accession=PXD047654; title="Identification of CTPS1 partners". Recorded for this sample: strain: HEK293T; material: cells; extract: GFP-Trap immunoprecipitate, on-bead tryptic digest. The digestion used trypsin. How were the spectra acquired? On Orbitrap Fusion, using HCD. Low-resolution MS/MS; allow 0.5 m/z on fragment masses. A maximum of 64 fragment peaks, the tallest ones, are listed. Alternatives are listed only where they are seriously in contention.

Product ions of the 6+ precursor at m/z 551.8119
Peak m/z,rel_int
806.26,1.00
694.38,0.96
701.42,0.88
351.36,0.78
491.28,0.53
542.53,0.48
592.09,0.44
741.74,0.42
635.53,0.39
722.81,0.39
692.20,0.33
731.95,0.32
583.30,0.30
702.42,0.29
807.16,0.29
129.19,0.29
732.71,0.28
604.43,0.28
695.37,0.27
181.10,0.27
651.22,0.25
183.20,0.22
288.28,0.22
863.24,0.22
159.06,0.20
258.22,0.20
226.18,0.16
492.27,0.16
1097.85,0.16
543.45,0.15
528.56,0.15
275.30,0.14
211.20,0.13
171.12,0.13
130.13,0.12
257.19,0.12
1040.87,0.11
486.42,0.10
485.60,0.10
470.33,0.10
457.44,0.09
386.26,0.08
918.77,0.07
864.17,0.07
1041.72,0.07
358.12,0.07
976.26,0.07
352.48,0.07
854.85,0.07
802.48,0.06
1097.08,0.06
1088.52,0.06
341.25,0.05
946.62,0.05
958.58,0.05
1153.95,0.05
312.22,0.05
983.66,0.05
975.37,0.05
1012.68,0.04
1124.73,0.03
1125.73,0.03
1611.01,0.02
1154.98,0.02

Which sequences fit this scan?
IGPKKPLPDHVSIVEPKDEILPTTPISEQK 99%

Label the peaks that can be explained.
y1-18 = 129.19, b2 = 171.12, y2-18 = 257.19, y2-17 = 258.22, y2 = 275.30, y6(2+) = 351.36, y3-18 = 386.26, y4 = 491.28, y4 isotope = 492.27, b10(2+) = 542.53, b11(2+) = 592.09, y5 = 604.43, b12(2+) = 635.53, b18(3+) = 651.22, b13(2+) = 692.20, b19(3+) = 694.38, y6 = 701.42, y6 isotope = 702.42, b20(3+) = 731.95, b14(2+) or y20(3+) = 741.74, y7 = 802.48, b15(2+) = 806.26, b16(2+) = 854.85, b17(2+) = 918.77, b9 = 946.62, b18(2+) = 976.26, y9-17 = 983.66, b19(2+) = 1040.87, b20(2+) = 1097.08, b21(2+) = 1153.95, b15 = 1611.01